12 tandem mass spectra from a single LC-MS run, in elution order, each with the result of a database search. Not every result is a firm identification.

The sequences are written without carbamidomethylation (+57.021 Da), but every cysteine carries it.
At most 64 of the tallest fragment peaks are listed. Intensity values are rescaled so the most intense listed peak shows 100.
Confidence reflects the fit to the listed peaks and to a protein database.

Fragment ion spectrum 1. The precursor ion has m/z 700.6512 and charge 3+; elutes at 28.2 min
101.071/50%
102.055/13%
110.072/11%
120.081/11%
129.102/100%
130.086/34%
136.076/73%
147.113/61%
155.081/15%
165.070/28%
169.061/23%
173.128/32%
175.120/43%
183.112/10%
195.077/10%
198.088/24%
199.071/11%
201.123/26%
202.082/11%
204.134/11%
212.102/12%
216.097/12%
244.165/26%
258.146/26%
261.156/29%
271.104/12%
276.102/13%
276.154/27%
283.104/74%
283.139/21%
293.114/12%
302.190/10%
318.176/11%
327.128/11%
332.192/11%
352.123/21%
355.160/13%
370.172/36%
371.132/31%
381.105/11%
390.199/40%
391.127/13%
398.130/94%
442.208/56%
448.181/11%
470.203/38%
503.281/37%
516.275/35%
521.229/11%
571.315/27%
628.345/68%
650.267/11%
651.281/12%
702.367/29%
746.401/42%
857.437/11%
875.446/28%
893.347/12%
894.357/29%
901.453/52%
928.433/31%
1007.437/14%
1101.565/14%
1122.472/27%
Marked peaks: y1 +K 147.113; y2 +E 276.154; y3 +N 390.199; y4 +I 503.281; y7 +SGV 746.401; y8 +E 875.446; y1-H2O 129.102; y1-NH3 130.086; y2-H2O 258.146; y8-H2O 857.437; b2-H2O 169.061; b3-H2O 283.104; b4-H2O 398.130; a1 102.055; imm. Y 136.076
Putative IDs: {"EGNDLYEEM[Oxidation]KESGVINEK": "90%"}

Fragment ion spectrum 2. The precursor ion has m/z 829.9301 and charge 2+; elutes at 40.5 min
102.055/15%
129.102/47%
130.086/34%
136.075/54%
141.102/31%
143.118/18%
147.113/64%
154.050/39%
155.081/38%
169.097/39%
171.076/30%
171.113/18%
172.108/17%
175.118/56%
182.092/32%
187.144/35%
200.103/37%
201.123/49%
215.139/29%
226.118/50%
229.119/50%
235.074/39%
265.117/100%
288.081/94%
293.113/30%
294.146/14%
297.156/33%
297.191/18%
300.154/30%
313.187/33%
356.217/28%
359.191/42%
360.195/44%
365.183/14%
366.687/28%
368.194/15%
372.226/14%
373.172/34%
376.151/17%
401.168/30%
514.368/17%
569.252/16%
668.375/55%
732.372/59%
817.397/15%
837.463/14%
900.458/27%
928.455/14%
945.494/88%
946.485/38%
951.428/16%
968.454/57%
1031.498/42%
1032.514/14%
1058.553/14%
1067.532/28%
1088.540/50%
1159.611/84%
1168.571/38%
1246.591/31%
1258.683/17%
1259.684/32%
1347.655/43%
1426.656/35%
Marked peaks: y1 +K 147.113; y8 945.494; y10 +TI 1159.611; y11 +V 1258.683; b3 +DGD 288.081; b4 +I 401.168; y1-H2O 129.102; y1-NH3 130.086; y8-NH3 928.455; a4 373.172
Putative IDs: {"DGDIVTIGQCRPLSK": "90%"}

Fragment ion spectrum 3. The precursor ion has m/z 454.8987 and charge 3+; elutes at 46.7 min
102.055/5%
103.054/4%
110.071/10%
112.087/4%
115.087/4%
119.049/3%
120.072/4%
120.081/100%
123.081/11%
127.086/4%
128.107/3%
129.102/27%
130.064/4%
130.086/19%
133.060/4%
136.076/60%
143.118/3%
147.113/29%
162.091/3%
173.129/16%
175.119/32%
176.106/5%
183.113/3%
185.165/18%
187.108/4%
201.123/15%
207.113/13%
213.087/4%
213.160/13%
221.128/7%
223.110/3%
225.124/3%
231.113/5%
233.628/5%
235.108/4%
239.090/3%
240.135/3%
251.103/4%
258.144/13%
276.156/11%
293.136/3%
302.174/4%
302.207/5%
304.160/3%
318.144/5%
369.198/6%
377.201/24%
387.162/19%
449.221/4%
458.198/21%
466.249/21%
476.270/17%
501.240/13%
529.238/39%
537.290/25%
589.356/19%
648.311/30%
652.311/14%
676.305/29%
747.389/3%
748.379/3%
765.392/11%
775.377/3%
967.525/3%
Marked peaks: y1 +R 175.119; y3 +GH 369.198; y4 +P 466.249; y4++ 233.628; y5 +A 537.290; y6 +D 652.311; y7 +I 765.392; b2 +YS 251.103; y6-NH3++ 318.144; y7-H2O 747.389; y7-NH3 748.379; a2 223.110; parent-NH3+++ 449.221; imm. H 110.071; imm. R-NH3 112.087; imm. F 120.081; imm. Y 136.076
Putative IDs: {"YSFTVIDAPGHR": "99%"}
Further peaks fit a co-eluting peptide: RDDAAFVLVTEK [z=3] - y1 147.113; y2 276.156; y3 377.201; b3 387.162; b4 458.198; y4 476.270; y5 589.356; b6 676.305

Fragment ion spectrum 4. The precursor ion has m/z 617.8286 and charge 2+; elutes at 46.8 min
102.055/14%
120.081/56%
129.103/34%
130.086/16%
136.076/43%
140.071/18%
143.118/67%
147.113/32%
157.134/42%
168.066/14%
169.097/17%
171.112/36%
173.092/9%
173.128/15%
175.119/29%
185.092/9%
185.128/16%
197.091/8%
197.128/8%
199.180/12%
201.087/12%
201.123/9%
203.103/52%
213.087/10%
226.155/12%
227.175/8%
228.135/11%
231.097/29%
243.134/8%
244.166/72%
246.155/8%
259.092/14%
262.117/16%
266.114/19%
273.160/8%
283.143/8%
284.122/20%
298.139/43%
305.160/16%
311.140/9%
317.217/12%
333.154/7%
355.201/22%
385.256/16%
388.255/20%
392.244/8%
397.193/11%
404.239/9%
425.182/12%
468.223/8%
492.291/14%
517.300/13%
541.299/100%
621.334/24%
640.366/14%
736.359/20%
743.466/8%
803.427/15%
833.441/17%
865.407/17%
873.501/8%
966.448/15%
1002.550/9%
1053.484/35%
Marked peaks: y1 +K 147.113; y2 +P 244.166; y5 +PAE 541.299; y6 +V 640.366; y7 +Y 803.427; b2 +VA 171.112; b3 +G 228.135; y1-H2O 129.103; y1-NH3 130.086; y2-H2O 226.155; y3-H2O 355.201; a2 143.118; GGF internal 262.117; PAE internal 298.139; AGGF internal 333.154; GGFY internal 425.182; imm. E 102.055; imm. F 120.081; imm. Y 136.076
Putative IDs: {"VAGGFYVPAEPK": "99%"}
Further peaks fit a co-eluting peptide: TEEELIEAGIK [z=2] - b2 231.097; y3 317.217; y4 388.255; y5 517.300; y7 743.466

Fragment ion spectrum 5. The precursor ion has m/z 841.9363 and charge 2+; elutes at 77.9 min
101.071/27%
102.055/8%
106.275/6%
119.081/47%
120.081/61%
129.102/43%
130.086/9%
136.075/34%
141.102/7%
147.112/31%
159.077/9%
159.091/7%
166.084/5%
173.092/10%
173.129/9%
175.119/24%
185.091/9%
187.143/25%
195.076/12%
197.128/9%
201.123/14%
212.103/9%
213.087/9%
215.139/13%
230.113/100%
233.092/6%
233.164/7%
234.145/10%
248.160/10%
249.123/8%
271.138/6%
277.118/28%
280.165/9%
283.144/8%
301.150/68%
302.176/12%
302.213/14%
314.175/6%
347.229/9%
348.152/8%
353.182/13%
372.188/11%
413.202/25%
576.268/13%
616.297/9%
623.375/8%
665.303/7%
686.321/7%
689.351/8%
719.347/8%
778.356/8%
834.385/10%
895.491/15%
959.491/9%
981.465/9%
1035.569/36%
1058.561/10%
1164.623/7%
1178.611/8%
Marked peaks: y1 +K 147.112; y2 +T 248.160; y3 +V 347.229; y5 +YI 623.375; y9 1035.569; y10 +E 1164.623; b2 +TQ 230.113; b3 +A 301.150; b4 +A 372.188; y1-H2O 129.102; y1-NH3 130.086; b2-H2O 212.103; b2-NH3 213.087; SL-CO internal 173.129; PS internal 185.091; SL internal 201.123; FE-CO internal 249.123; QAA internal 271.138; FE internal 277.118; AFE internal 348.152; PSLD internal 413.202; PSLDY internal 576.268; PSLDYI internal 689.351; imm. Q 101.071; imm. E 102.055; imm. F 120.081; imm. Y 136.075
Putative IDs: {"TQAAFEPSLDYIVTK": "99%"}

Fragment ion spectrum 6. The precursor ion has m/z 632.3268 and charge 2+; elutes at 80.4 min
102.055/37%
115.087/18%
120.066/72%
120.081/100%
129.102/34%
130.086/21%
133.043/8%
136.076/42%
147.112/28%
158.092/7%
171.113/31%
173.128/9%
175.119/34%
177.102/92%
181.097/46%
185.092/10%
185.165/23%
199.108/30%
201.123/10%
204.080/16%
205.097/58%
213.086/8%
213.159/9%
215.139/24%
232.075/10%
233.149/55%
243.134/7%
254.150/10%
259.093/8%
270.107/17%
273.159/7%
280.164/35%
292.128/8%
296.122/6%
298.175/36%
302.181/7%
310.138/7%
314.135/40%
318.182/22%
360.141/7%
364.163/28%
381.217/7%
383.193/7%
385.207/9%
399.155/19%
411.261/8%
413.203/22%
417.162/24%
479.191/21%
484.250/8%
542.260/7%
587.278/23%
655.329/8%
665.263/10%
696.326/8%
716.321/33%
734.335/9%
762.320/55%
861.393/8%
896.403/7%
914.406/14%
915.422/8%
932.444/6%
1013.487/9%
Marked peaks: y1 +T 120.066; y2 +I 233.149; b2 +GF 205.097; b3 +L 318.182; b7 734.335; b9 +PT 932.444; y1-H2O 102.055; y2-H2O 215.139; b6-H2O 587.278; b7-H2O 716.321; b10-H2O 1013.487; a2 177.102; PTV-H2O internal 280.164; PTV internal 298.175; TEE internal 360.141; PTVI internal 411.261; GTEE internal 417.162; imm. F 120.081
Putative IDs: {"GFLGTEEPTVIT": "99%"}
Further peaks fit a co-eluting peptide: ACPTDVLEM[Oxidation]VPWDGCK [z=3] - y1 147.112; b2 232.075; y3 364.163; y4 479.191; y6 762.320; y7 861.393

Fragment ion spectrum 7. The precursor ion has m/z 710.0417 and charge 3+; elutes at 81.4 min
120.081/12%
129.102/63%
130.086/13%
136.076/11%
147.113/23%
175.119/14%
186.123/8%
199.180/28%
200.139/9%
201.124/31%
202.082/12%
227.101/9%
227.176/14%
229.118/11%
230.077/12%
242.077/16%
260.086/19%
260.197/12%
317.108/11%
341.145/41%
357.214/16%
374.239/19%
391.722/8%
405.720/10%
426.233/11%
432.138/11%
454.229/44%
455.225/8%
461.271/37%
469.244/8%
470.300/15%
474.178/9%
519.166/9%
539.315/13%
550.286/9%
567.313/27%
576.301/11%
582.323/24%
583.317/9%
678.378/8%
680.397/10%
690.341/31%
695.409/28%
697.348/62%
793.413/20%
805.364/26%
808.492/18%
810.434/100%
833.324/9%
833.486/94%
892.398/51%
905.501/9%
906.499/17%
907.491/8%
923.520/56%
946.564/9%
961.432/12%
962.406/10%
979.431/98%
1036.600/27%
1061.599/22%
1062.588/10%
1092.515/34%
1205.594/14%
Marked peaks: y1 +K 147.113; y2 +I 260.197; y3 +N 374.239; y4 +S 461.271; y5 +D 576.301; y6 +N 690.341; y7 +D 805.364; y8 +S 892.398; y9 +S 979.431; y10 +L 1092.515; y11 +L 1205.594; b2 +DL 229.118; b3 +K 357.214; b6 +PEN 697.348; b7 +L 810.434; b7++ 405.720; b8 +L 923.520; b9 +L 1036.600; y1-H2O 129.102; y1-NH3 130.086; y9-NH3 962.406; b7-NH3 793.413; b8-H2O 905.501; b8-NH3 906.499; a2 201.124; LL-CO internal 199.180; SN internal 202.082; PE internal 227.101; LL internal 227.176; DN internal 230.077; SDN internal 317.108; PEN internal 341.145; SDND internal 432.138; PENL internal 454.229; PENLL internal 567.313; PENLLL internal 680.397
Putative IDs: {"DLKPENLLLLSSDNDSNIK": "99%"}
Further peaks fit a co-eluting peptide: DGSVDIPVSLVYR [z=2] - y1 175.119; b3 260.086; b5 474.178; y7 833.486; y8 946.564; y9 1061.599

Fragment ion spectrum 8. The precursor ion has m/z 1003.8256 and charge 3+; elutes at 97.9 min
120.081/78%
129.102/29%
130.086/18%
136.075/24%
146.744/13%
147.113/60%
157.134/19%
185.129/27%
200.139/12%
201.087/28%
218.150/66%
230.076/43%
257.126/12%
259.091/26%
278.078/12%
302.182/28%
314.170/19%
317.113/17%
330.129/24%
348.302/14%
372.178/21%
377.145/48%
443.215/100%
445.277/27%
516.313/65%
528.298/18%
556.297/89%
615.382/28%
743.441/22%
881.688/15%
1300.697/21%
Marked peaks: y1 +K 147.113; y2 +A 218.150; y4 +NI 445.277; y5 +A 516.313; y6 +V 615.382; y7 +Q 743.441; y12 1300.697; b2 +LA 185.129; b3 +E 314.170; b4 +E 443.215; b5 +I 556.297; y1-H2O 129.102; y1-NH3 130.086; y2-H2O 200.139; a2 157.134; AE internal 201.087; ND internal 230.076; QQ internal 257.126; EE internal 259.091; AEE internal 330.129; EEI internal 372.178; imm. Y 136.075
Putative IDs: {"LAEEIIYGEDM[Oxidation]VTTGASNDIQQVANIAK": "90%"}

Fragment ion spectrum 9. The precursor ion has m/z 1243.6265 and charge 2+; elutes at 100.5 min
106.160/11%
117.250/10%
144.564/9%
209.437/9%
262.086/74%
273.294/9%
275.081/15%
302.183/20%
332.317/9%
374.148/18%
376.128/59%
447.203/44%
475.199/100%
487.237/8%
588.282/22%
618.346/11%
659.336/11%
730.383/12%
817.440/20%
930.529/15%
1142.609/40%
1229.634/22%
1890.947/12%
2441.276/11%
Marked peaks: y6 618.346; y8 +AQ 817.440; y9 +I 930.529; y11 +PD 1142.609; y12 +S 1229.634; b2 +TC 262.086; b3 +N 376.128; b4 +V 475.199; b5 +I 588.282; a4 447.203; CN internal 275.081; CNV internal 374.148; CNVI internal 487.237
Putative IDs: {"TCNVIVAIEEQSPDIAQSVDAVK": "90%"}

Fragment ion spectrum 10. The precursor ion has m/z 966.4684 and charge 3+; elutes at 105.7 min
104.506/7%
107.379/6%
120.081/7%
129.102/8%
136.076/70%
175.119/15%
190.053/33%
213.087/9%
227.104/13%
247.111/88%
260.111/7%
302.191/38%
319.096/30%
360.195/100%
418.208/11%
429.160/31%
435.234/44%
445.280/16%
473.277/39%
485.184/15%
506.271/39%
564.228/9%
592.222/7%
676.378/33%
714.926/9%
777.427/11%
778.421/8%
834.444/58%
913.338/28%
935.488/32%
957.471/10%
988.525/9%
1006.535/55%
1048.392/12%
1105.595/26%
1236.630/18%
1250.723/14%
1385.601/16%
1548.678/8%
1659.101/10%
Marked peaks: y1 +R 175.119; y3 +PY 435.234; y4 +A 506.271; y6 +GI 676.378; y7 +T 777.427; y8 +G 834.444; y9 +T 935.488; y10 +A 1006.535; y11 +V 1105.595; y12 +M 1236.630; b2 +VM[Oxidation] 247.111; b3 +L 360.195; b4 +L 473.277; b8 957.471; b12 1385.601; b13 +Y 1548.678; y3-NH3 418.208; y10-H2O 988.525; a4 445.280; PD internal 213.087; PE internal 227.104; PDTD internal 429.160; PEEE internal 485.184; PDTDY internal 592.222; imm. Y 136.076
Putative IDs: {"VM[Oxidation]LLPEEEPDTDYIMVATGTGIAPYR": "99%"}

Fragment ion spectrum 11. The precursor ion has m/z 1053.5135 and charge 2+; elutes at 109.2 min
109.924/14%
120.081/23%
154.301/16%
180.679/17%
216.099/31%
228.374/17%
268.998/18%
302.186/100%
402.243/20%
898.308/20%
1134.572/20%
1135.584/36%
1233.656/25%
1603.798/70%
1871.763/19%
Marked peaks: y4 402.243; y10 1134.572; y11 +V 1233.656; y14 +PCI 1603.798; imm. F 120.081
Putative IDs: {"ASENTPCIVFIDEIDAVGR": "60%"}

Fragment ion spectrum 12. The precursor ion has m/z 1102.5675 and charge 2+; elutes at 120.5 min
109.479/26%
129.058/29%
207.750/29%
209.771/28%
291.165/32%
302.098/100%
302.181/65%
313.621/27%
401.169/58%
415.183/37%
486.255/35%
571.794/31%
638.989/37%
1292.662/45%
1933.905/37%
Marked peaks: y3 +GSK 291.165; y12 1292.662; b4 401.169; ADD internal 302.098; ADDL internal 415.183
Putative IDs: {"VADDLSPTIVFIDEIDAVGSK": "60%"}

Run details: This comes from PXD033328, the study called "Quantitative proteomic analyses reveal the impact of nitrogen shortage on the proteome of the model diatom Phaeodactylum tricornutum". The sample derives from Phaeodactylum tricornutum. Recorded for this sample: strain: Pt1 CCMP2561; material: cells; time: 7 days. Proteins were digested with trypsin. These are HCD spectra acquired on Q Exactive HF.